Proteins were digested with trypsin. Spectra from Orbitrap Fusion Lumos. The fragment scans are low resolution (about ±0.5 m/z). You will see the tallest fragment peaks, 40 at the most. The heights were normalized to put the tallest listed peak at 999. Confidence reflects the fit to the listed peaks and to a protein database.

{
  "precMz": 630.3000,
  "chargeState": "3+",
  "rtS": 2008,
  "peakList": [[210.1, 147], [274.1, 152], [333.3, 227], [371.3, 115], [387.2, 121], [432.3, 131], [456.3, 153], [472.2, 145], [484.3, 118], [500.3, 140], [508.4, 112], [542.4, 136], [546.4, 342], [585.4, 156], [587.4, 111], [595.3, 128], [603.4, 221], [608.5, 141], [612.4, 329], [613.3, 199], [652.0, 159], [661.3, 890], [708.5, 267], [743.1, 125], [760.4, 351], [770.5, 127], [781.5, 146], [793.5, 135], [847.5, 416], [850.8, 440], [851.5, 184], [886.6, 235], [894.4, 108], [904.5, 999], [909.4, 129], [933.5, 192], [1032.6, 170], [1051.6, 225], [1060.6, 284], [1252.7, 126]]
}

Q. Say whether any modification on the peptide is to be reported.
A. No.

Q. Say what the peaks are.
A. 333.3 = y3, 432.3 = y4, 546.4 = y5, 661.3 = y6, 760.4 = y7, 847.5 = y8, 904.5 = y9, 1051.6 = y10, 1252.7 = y12, 708.5 = y13++, 909.4 = y17++, 274.1 = b3, 387.2 = b4, 743.1 = y14-H2O++, 456.3 = b5-H2O, 484.3 = b9-H2O++

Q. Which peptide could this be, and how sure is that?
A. AAMLSYSNFGSVDNVGTR
Confidence in the match: very strong

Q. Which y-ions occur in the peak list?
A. y3, y4, y5, y6, y7, y8, y9, y10, y12, y13 and y17.